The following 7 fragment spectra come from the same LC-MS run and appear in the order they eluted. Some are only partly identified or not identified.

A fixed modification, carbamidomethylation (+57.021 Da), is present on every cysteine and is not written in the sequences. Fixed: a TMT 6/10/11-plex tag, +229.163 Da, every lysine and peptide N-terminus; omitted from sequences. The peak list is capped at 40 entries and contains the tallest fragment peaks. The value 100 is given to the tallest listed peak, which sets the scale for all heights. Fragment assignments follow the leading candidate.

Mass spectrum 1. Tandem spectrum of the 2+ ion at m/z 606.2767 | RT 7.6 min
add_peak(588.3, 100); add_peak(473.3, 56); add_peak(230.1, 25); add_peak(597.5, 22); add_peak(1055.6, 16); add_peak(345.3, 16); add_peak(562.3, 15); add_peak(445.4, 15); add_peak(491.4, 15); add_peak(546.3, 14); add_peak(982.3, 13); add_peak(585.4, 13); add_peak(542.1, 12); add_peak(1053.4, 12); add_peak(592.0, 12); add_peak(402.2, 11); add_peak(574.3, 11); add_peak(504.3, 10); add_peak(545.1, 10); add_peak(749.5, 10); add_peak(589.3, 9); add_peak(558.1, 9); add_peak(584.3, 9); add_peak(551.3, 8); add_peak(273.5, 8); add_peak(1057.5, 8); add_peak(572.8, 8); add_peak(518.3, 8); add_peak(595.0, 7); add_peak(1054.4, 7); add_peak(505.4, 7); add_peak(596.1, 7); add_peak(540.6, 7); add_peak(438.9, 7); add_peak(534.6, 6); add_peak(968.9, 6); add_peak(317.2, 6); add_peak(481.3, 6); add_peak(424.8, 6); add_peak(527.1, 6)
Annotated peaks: none
Best hit: none found

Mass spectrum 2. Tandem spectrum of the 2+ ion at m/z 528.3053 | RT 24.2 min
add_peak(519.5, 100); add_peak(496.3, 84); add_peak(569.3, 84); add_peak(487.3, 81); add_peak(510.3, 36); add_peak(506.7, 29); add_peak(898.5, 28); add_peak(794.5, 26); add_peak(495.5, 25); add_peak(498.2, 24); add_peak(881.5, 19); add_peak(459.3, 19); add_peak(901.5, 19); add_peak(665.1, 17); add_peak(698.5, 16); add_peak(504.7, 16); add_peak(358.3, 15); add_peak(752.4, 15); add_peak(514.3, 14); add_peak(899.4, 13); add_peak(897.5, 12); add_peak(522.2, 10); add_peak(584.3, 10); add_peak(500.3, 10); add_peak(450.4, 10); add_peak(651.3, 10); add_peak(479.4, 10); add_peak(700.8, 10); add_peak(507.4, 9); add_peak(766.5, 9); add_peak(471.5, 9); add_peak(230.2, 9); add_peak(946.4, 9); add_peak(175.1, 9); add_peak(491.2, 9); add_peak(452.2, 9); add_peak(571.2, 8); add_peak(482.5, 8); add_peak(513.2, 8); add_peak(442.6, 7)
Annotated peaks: 519.5 p-H2O 2+ | 569.3 y5 | 487.3 b2 | 794.5 b5 | 881.5 b6 | 459.3 a2 | 698.5 y6 | 358.3 b1 | 584.3 b3 | 766.5 a5 | 175.1 y1
Best hit: QEPPISR
How sure: 0.70
Runners-up: other (0.30)

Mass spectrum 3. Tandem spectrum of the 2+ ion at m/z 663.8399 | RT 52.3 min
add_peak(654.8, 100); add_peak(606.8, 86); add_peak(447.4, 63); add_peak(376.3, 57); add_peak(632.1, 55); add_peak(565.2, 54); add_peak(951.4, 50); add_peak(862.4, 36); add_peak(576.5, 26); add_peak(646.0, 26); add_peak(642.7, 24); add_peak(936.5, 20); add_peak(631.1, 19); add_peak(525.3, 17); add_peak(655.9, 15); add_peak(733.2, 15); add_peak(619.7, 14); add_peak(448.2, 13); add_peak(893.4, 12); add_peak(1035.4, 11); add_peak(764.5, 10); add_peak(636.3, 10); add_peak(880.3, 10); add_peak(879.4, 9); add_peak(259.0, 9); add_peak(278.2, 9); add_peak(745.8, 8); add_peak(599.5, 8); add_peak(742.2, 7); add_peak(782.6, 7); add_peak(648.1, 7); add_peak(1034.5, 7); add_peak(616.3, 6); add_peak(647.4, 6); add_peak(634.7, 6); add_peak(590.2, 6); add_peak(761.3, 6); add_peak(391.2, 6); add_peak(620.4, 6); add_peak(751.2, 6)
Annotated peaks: none
Best hit: no confident match

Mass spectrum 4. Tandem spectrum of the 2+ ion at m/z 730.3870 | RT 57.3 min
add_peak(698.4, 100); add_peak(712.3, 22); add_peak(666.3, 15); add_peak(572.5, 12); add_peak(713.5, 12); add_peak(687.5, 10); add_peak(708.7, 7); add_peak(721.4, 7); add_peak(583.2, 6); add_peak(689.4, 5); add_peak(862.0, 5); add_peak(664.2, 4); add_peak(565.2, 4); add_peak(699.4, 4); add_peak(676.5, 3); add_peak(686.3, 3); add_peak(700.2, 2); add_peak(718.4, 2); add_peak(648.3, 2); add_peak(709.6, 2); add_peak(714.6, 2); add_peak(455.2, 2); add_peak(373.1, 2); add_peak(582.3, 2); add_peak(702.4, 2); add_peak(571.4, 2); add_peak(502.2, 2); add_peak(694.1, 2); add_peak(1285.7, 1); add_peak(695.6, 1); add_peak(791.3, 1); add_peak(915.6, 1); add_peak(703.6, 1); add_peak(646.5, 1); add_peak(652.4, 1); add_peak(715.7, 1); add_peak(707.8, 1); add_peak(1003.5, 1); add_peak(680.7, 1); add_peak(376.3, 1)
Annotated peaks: none
Best hit: no confident match

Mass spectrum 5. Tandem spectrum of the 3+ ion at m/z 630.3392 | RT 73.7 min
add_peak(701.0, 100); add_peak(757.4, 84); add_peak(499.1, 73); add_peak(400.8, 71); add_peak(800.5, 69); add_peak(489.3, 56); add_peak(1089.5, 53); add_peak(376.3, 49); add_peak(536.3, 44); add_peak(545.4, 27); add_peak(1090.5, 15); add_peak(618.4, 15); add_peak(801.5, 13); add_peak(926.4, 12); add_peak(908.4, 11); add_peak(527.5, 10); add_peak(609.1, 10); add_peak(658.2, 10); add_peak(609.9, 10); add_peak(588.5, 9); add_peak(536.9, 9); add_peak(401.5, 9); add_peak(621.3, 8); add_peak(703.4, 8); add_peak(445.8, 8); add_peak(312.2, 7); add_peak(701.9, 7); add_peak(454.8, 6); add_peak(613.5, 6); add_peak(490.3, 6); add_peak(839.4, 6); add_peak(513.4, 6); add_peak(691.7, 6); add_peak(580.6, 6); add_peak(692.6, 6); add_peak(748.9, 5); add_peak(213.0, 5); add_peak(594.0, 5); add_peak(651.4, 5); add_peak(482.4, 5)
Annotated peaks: none
Best hit: no reliable match

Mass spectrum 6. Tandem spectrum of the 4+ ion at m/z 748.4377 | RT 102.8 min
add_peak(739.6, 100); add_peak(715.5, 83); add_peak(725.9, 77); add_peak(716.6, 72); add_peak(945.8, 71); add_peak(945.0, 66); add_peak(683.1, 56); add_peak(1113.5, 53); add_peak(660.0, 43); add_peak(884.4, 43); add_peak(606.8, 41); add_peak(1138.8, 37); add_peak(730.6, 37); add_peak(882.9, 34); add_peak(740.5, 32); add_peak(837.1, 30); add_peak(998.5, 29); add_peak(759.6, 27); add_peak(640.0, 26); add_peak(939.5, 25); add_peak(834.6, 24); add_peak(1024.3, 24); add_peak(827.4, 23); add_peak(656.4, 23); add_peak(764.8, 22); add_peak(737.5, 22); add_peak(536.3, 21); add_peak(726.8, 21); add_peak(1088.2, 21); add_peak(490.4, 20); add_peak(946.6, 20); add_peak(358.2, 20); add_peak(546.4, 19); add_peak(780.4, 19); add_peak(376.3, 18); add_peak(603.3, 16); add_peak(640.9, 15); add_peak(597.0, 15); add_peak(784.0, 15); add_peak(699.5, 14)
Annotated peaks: none
Best hit: no confident match

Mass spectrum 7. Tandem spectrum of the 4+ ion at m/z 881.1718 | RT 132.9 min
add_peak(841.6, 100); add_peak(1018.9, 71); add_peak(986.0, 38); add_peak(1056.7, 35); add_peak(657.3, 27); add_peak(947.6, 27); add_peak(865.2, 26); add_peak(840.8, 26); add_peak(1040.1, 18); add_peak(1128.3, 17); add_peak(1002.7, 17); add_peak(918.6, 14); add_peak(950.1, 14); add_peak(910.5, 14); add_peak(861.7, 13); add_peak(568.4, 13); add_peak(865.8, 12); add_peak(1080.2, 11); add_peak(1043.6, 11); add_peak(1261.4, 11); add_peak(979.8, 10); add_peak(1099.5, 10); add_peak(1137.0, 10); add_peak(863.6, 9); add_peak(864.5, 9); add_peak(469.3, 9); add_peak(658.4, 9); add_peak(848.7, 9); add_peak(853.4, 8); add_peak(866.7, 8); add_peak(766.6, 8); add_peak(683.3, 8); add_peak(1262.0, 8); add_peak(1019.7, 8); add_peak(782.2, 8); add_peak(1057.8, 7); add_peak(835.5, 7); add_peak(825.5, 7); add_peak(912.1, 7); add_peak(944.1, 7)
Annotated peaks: none
Best hit: unidentified

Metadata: The sample under study is from Homo sapiens. Conditions of this sample: fraction: 5. Protease: trypsin. Which instrument and fragmentation? Orbitrap Fusion Lumos and CID. Fragment masses are of low resolution, good to about 0.5 m/z.